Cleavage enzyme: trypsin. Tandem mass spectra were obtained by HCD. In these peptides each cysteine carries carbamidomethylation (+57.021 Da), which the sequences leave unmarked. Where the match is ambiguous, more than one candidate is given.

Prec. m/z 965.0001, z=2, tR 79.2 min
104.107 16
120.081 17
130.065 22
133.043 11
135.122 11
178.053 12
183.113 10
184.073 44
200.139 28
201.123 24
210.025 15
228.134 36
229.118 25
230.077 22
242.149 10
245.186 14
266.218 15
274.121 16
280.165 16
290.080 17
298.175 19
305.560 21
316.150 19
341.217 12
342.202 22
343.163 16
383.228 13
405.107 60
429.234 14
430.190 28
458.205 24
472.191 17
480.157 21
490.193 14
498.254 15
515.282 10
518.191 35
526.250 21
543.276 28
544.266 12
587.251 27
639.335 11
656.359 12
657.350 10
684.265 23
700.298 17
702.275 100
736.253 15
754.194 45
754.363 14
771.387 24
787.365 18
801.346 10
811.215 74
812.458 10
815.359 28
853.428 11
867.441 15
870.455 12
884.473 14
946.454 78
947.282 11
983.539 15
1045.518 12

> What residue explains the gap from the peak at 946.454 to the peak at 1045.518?
Gap 99.064: valine (V), residue mass 99.068.

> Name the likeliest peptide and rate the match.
{"NLSDLIDLVPSLCEDLL": "almost certain, 99%"}

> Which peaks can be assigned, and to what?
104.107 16 unassigned
120.081 17 unassigned
130.065 22 unassigned
133.043 11 imm. C(cam)
135.122 11 unassigned
178.053 12 unassigned
183.113 10 unassigned
184.073 44 unassigned
200.139 28 a2
201.123 24 unassigned
210.025 15 unassigned
228.134 36 b2
229.118 25 unassigned
230.077 22 unassigned
242.149 10 unassigned
245.186 14 y2
266.218 15 unassigned
274.121 16 unassigned
280.165 16 internal-PSL-H2O
290.080 17 unassigned
298.175 19 internal-PSL
305.560 21 unassigned
316.150 19 internal-LSD
341.217 12 unassigned
342.202 22 y3-H2O
343.163 16 unassigned
383.228 13 unassigned
405.107 60 internal-CED
429.234 14 internal-LSDL
430.190 28 b4
458.205 24 internal-PSLC
472.191 17 unassigned
480.157 21 unassigned
490.193 14 internal-SLCE
498.254 15 unassigned
515.282 10 a5
518.191 35 internal-LCED
526.250 21 b5-NH3
543.276 28 b5
544.266 12 unassigned
587.251 27 internal-PSLCE
639.335 11 b6-NH3
656.359 12 b6
657.350 10 unassigned
684.265 23 unassigned
700.298 17 unassigned
702.275 100 internal-PSLCED
736.253 15 unassigned
754.194 45 unassigned
754.363 14 b7-NH3
771.387 24 b7
787.365 18 unassigned
801.346 10 unassigned
811.215 74 unassigned
812.458 10 unassigned
815.359 28 unassigned
853.428 11 unassigned
867.441 15 b8-NH3
870.455 12 unassigned
884.473 14 b8
946.454 78 y8
947.282 11 unassigned
983.539 15 b9
1045.518 12 y9

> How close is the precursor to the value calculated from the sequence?
The computed m/z is 964.9979; the error is therefore +2.3 ppm.

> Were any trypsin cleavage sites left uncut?
Missed cleavages: none.

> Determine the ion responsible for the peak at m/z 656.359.
The ion b6 gives the peak at m/z 656.359; it corresponds to the first 6 residues (NLSDLI), charge 1+.